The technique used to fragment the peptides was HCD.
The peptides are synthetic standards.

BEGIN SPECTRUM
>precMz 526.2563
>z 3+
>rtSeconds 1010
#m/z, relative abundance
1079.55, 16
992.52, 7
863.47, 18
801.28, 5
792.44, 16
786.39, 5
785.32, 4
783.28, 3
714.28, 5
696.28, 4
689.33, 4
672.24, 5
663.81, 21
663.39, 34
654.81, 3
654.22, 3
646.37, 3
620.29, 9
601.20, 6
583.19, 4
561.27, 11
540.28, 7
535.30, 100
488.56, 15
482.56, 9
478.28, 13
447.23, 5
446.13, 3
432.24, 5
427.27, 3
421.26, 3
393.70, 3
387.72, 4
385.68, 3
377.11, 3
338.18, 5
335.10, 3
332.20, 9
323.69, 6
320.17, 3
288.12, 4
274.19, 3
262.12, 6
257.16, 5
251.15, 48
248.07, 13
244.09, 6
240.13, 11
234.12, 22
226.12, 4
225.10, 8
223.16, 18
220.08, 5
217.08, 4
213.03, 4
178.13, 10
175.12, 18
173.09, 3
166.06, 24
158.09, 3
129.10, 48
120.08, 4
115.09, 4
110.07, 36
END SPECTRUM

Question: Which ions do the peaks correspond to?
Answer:
- 175.12: y1 +R
- 274.19: y2 +V
- 421.26: y3 +F
- 478.28: y4 +G
- 535.30: y5 +G
- 663.39: y6 +K
- 332.20: y6²⁺
- 792.44: y7 +E
- 863.47: y8 +A
- 432.24: y8²⁺
- 992.52: y9 +E
- 1079.55: y10 +S
- 540.28: y10²⁺
- 620.29: y11²⁺ +C(cam)
- 663.81: y12²⁺ +S
- 488.56: y13³⁺ +H
- 251.15: b2 +LH
- 338.18: b3 +S
- 714.28: b6 +C(cam)SE
- 785.32: b7 +A
- 158.09: y1-NH3
- 257.16: y2-NH3
- 646.37: y6-NH3
- 323.69: y6-NH3²⁺
- 387.72: y7-H2O²⁺
- 654.81: y12-H2O²⁺
- 320.17: b3-H2O
- 696.28: b6-H2O
- 223.16: a2
- 217.08: int SE
- 220.08: int SC(cam)-CO
- 225.10: int HS
- 248.07: int SC(cam)
- 262.12: int GGF
- 288.12: int SEA
- 335.10: int SC(cam)S
- 377.11: int C(cam)SE
- 110.07: H immonium
- 120.08: F immonium

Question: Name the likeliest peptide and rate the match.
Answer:
1. LHSC(cam)SEAEKGGFVR, 99%